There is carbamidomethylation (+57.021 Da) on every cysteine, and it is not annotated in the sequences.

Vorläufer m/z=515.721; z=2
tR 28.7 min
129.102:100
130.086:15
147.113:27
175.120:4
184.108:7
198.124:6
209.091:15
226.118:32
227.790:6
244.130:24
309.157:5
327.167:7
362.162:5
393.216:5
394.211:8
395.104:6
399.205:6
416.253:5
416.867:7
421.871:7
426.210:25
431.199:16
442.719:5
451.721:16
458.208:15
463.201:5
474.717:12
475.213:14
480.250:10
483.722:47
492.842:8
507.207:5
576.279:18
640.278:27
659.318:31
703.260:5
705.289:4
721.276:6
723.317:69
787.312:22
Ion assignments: y1-H2O 129.102, y6-CH4SO 723.317, p-CH4SO^2 483.722, b2-H2O 226.118, y5 640.278, y1 147.113, y7-CH4SO^2 426.210, b2 244.130, y6 787.312, y5-CH4SO 576.279, y7^2 458.208, y1-NH3 130.086, y4 480.250, b3-CH4SO 327.167, internal M[Oxidation]CS 395.104, p-NH3^2 507.207, y3 393.216
First choice: DKM[Oxidation]CSM[Oxidation]VK
Probability correct: 99%
Could also be: none
Molecular formula: C39H71N11O15S3
Calculated monoisotopic mass: 1029.4293 Da
Share of listed intensity explained: 69%
Observed mass: 1029.427 Da
Order not shown by the fragments: M6-V7

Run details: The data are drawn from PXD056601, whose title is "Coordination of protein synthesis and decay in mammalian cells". The sample was prepared from Mus musculus. The digesting enzyme was trypsin. Note that the data were acquired on Orbitrap Exploris 480 with HCD fragmentation.